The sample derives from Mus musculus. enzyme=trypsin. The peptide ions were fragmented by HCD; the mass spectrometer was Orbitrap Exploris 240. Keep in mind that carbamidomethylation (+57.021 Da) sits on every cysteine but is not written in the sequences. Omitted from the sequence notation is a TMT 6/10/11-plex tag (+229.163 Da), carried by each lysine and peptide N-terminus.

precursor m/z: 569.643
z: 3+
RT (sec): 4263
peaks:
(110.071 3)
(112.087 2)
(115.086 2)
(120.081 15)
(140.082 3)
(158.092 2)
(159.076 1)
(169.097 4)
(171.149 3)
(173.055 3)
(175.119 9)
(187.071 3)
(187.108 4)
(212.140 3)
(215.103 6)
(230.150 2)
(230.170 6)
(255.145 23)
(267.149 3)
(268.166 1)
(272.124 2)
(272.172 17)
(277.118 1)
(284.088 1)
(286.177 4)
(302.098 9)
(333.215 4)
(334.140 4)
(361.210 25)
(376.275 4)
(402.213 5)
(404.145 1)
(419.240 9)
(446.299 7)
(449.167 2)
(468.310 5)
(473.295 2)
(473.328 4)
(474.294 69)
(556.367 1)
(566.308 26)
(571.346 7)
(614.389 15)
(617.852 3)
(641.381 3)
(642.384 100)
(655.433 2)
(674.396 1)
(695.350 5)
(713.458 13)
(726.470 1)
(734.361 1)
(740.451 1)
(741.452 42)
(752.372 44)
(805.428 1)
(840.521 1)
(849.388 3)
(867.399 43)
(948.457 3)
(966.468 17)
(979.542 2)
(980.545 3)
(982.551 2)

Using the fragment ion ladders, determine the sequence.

For precursor m/z 569.643 and charge 3+: neutral mass 1705.907 Da.

The y series goes from the C-terminus, and its starting value is water plus a proton (19.018):
y1 175.119: +156.101 = R
y2 272.172: +97.053 = P
y3 419.240: +147.068 = F
y4 566.308: +147.068 = F
y5 695.350: +129.042 = E
y6 752.372: +57.022 = G
y7 867.399: +115.027 = D
y8 966.468: +99.069 = V
The gap from the last y ion to the whole peptide (MH+) is 740.45, which corresponds to a gap, not read here

b ions read from the N-terminal end; the starting point is a proton (1.007):
b1 361.210: +360.203 = M with the terminal +229.16
b2 474.294: +113.084 = L/I
b3 571.346: +97.052 = P
b4 642.384: +71.038 = A
b5 741.452: +99.068 = V
b6 840.521: +99.069 = V

MIPAVVDGEFFPR, calculated mass 1705.906 Da, is the peptide that was matched. The steps do not tell L from I, so the letters chosen there are not shown by the ladders.

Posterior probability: 0.99
Peak labels: b4 at 642.384, b2 at 474.294, y6 at 752.372, y7 at 867.399, b5 at 741.452, y4 at 566.308, b1 at 361.210, y2-NH3 at 255.145, y2 at 272.172, y8 at 966.468, Imm-F at 120.081, a4 at 614.389, a5 at 713.458, y3 at 419.240, internal DGE at 302.098, y1 at 175.119, a2 at 446.299, b3 at 571.346, cleaved tag at 230.170, internal VD at 215.103, y5 at 695.350, y3-NH3 at 402.213, a1 at 333.215, internal GEF at 334.140, internal PA at 169.097, internal VD-CO at 187.108, internal GE at 187.071, y8-H2O at 948.457, y7-H2O at 849.388, internal DG at 173.055, internal DGEF at 449.167, y1-NH3 at 158.092, Imm-R-NH3 at 112.087, internal VDG at 272.124, y6-H2O at 734.361, b6 at 840.521, internal EF at 277.118, internal DGE-H2O at 284.088, internal PAV at 268.166, internal GE-CO at 159.076